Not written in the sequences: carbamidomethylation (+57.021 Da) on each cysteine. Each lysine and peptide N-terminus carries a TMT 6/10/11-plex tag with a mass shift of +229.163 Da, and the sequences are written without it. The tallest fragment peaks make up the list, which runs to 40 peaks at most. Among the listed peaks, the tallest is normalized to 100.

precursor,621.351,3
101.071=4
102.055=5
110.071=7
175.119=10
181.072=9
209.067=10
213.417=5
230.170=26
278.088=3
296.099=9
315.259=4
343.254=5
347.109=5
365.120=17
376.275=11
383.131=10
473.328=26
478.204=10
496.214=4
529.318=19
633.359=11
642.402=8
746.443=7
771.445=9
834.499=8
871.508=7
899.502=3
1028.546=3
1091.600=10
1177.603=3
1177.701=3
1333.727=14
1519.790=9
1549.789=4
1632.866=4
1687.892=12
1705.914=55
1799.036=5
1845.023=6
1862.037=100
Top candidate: LADLEQEQSSKR, 0.99
From protein: Specifically androgen-regulated gene protein (SARG, Q9BW04)
Protein positions: 547-558
Organism: Homo sapiens
Observed mass: 1861.031 Da
Peaks accounted for:
101.071=4 immonium Q
102.055=5 immonium E
110.071=7 n/a
175.119=10 y1
181.072=9 n/a
209.067=10 n/a
213.417=5 n/a
230.170=26 intact tag
278.088=3 n/a
296.099=9 n/a
315.259=4 a1
343.254=5 b1
347.109=5 n/a
365.120=17 n/a
376.275=11 n/a
383.131=10 n/a
473.328=26 n/a
478.204=10 n/a
496.214=4 n/a
529.318=19 b3
633.359=11 n/a
642.402=8 b4
746.443=7 n/a
771.445=9 b5
834.499=8 y5
871.508=7 a6
899.502=3 b6
1028.546=3 b7
1091.600=10 y7
1177.603=3 n/a
1177.701=3 n/a
1333.727=14 y9
1519.790=9 y11
1549.789=4 n/a
1632.866=4 n/a
1687.892=12 n/a
1705.914=55 n/a
1799.036=5 n/a
1845.023=6 n/a
1862.037=100 precursor

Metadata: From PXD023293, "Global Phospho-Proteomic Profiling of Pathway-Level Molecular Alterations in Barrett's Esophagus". organism=Homo sapiens. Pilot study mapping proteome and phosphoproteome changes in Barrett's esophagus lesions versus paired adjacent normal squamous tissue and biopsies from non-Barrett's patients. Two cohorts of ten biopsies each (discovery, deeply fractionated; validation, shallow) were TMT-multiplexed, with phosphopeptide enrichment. Sample conditions: material: esophageal biopsy; multiplexed: Barrett's esophagus, paired adjacent normal and non-Barrett's control biopsies. Digestion was done with trypsin. Tandem mass spectra were obtained on Q Exactive HF-X. The software merged each recognised isotope cluster into one peak at charge 1.